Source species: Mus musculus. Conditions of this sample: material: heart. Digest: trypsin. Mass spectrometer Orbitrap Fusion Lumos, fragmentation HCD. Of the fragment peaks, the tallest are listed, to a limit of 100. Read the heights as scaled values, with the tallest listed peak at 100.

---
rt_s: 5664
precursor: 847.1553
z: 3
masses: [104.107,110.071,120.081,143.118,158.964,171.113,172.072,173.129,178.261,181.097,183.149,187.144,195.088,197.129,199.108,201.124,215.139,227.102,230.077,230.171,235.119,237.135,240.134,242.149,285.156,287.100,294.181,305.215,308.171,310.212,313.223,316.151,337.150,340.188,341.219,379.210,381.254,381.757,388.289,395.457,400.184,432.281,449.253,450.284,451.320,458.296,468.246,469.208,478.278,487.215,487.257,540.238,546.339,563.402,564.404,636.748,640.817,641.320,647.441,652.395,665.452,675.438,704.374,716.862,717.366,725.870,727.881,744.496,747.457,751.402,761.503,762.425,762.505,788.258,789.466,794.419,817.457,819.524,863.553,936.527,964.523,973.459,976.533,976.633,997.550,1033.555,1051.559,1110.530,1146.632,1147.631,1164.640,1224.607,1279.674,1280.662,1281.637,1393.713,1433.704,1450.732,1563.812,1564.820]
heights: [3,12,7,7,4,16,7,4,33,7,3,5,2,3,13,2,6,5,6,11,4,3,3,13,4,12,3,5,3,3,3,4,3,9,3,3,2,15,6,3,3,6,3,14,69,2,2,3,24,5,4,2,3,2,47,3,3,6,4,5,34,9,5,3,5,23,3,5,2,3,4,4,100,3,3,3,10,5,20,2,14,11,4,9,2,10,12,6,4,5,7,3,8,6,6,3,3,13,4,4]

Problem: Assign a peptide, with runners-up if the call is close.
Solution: GIAVHPELFSIDNGLLTPTLK[TMTpro] (confidence 99%)

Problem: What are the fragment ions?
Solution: 110.071 imm. H | 120.081 imm. F | 143.118 a2+ | 171.113 b2+ | 172.072 int. NG | 173.129 int. SI-CO | 181.097 int. TP-H2O | 187.144 int. LT-CO | 197.129 int. LT-H2O | 199.108 int. TP | 201.124 int. SI | 215.139 int. LT | 227.102 int. PE | 230.077 int. DN | 235.119 int. HP | 237.135 int. VH | 242.149 b3+ | 285.156 int. NGL | 287.100 int. DNG | 305.215 tag ion | 308.171 int. AVH | 313.223 a4+ | 316.151 int. SID | 340.188 int. PEL | 341.219 b4+ | 381.757 y4++ | 400.184 int. IDNG | 432.281 y5++ | 450.284 a5+ | 451.320 y1+ | 478.278 b5+ | 487.257 int. PELF | 564.404 y2+ | 647.441 y3-H2O+ | 665.452 y3+ | 704.374 b7+ | 716.862 b14-H2O++ | 717.366 b14-H2O++ isotope | 725.870 b14++ | 744.496 y4-H2O+ | 762.505 y4+ | 789.466 a8+ | 817.457 b8+ | 863.553 y5+ | 936.527 a9+ | 964.523 b9+ | 976.633 y6+ | 1033.555 b10-H2O+ | 1051.559 b10+ | 1146.632 b11-H2O+ | 1147.631 b11-H2O+ isotope | 1164.640 b11+ | 1279.674 b12+ | 1393.713 b13+ | 1433.704 b14-NH3+ | 1450.732 b14+ | 1563.812 b15+ | 1564.820 b15+ isotope

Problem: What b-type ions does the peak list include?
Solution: b2, b3, b4, b5, b7, b8, b9, b10, b11, b12, b13, b14 and b15.

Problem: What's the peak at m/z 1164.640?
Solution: m/z 1164.640 is identified as b11+, representing the first 11 residues (GIAVHPELFSI), charge 1+.